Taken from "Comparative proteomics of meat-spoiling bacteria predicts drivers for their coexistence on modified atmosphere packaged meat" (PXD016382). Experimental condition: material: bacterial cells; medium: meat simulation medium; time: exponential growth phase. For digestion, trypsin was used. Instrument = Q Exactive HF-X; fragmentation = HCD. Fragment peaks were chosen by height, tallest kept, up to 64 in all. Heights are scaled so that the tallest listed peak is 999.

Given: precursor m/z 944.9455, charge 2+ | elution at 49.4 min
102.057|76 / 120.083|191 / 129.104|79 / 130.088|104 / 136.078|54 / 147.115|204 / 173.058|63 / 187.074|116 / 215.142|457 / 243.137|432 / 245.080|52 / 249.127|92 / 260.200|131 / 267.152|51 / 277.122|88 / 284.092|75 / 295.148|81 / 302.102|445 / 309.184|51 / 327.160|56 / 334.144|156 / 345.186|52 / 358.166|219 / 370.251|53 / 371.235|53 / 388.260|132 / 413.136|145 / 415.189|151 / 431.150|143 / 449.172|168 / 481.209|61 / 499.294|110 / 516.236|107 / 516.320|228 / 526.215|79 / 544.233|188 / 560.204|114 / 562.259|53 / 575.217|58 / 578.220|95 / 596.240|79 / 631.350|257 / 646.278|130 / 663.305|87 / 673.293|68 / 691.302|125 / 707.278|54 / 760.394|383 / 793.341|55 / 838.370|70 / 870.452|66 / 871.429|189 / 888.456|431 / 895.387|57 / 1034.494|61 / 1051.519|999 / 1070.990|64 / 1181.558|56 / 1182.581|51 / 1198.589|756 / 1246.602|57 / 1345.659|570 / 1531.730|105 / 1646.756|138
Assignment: LEDGEFFYQEDQQIK, confident
Formula: C85H121N19O30
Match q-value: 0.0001
Taxon: Carnobacterium maltaromaticum
Observed mass: 1887.876 Da
Order taken from the database: L1-E2
Annotation: 1051.519 (y8+), 1198.589 (y9+), 1345.659 (y10+), 215.142 (a2+), 302.102 (int. EDG), 243.137 (b2+), 888.456 (y7+), 760.394 (y6+), 631.350 (y5+), 516.320 (y4+), 358.166 (b3+), 147.115 (y1+), 120.083 (imm(F)), 871.429 (y7-NH3+), 544.233 (b5+), 449.172 (int. DGEF), 334.144 (int. GEF), 415.189 (b4+), 431.150 (int. EDGE), 1646.756 (y13+), 388.260 (y3+), 260.200 (y2+), 691.302 (b6+), 187.074 (int. GE), 499.294 (y4-NH3+), 516.236 (a5+), 1531.730 (y12+), 130.088 (y1-NH3+), 249.127 (int. EF-CO), 277.122 (int. EF), 663.305 (a6+), 295.148 (int. FF), 129.104 (y1-H2O+), 102.057 (imm(E)), 284.092 (int. EDG-H2O), 838.370 (b7+), 673.293 (b6-H2O+), 173.058 (int. DG), 1034.494 (y8-NH3+), 1181.558 (y9-NH3+), 136.078 (imm(Y)), 371.235 (y3-NH3+), 370.251 (y3-H2O+), 245.080 (int. ED), 267.152 (int. FF-CO)